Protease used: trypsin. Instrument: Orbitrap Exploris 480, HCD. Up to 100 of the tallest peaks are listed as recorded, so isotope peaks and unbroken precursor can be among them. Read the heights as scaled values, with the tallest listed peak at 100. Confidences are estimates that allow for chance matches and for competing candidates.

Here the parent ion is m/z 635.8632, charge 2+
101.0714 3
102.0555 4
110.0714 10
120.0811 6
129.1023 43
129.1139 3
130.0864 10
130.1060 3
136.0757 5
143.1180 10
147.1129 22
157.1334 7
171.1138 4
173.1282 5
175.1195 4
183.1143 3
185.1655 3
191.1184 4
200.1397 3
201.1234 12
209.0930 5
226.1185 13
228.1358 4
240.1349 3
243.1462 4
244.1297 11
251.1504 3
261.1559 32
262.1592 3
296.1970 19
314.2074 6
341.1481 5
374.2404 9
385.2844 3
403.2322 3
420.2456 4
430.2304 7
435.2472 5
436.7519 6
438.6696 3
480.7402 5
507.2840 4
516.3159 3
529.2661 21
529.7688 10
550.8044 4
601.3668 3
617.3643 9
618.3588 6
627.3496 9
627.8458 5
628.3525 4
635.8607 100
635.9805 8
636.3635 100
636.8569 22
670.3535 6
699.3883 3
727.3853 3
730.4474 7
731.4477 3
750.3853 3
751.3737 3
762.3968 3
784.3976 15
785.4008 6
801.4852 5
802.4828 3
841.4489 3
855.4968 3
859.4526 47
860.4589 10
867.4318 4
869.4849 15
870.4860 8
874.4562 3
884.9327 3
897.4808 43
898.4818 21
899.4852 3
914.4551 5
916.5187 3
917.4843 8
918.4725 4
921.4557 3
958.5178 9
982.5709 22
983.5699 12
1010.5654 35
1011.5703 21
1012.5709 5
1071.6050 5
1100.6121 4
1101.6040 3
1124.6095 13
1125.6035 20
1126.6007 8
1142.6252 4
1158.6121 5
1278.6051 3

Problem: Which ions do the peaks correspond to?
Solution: 147.1129 y1 +K, 261.1559 y2 +N, 374.2404 y3 +I, 601.3668 y6 +GGI, 436.7519 y8²⁺ +RD, 1100.6121 y10 +ID, 550.8044 y10²⁺, 171.1138 b2 +GI, 670.3535 b6, 784.3976 b8 +GG, 897.4808 b9 +I, 1010.5654 b10 +I, 1124.6095 b11 +N, 129.1023 y1-H2O, 130.0864 y1-NH3, 243.1462 y2-H2O, 244.1297 y2-NH3, 143.1180 a2, 869.4849 a9, 982.5709 a10, 627.3496 p-NH3²⁺, 635.8607 p²⁺, 228.1358 int GGI, 129.1139 imm R, 130.1060 y1-H2O+i, 262.1592 y2+i, 627.8458 p-NH3²⁺+i, 628.3525 p-NH3²⁺+2i, 636.3635 p²⁺+i, 785.4008 b8+i, 870.4860 a9+i, 898.4818 b9+i, 899.4852 b9+2i, 983.5699 a10+i, 1011.5703 b10+i, 1012.5709 b10+2i

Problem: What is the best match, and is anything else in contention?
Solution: GIIDRDGGIINK - firm, 99%